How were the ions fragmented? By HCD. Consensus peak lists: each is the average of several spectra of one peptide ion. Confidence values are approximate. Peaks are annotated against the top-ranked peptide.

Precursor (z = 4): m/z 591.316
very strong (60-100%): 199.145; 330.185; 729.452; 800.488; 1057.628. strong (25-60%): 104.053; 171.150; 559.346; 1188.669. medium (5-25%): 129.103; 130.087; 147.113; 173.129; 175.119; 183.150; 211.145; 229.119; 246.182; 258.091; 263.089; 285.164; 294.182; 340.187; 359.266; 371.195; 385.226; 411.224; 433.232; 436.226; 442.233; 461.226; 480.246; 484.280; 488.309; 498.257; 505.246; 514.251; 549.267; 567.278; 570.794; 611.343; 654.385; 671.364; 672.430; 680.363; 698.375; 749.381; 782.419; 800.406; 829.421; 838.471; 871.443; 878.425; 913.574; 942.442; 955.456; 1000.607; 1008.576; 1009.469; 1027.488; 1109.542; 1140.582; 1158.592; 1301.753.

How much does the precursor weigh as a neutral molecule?
Multiplying (m/z − 1.00728) by 4 gives a neutral mass of 2361.235 Da.

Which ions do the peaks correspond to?
- 147.113: y1
- 246.182: y2
- 359.266: y3
- 488.309: y4
- 559.346: y5
- 672.430: y6
- 729.452: y7
- 800.488: y8
- 913.574: y9
- 1000.607: y10
- 1057.628: y11
- 199.145: b2
- 330.185: b3
- 461.226: b4
- 671.364: b6
- 800.406: b7
- 871.443: b8
- 1158.592: b11
- 129.103: y1-H2O
- 130.087: y1-NH3
- 1027.488: b10-H2O
- 1140.582: b11-H2O
- 171.150: a2
- 433.232: a4
- 183.150: int. PL-CO
- 211.145: int. PL
- 263.089: int. MM
- 340.187: int. PLE
- 371.195: int. GIAE
- 411.224: int. PLEA
- 498.257: int. PLEAS
- 104.053: imm. M

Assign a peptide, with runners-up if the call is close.
* VVMMPLEASSLM[+15.9949]GSIAGIAELVK (confidence 99%)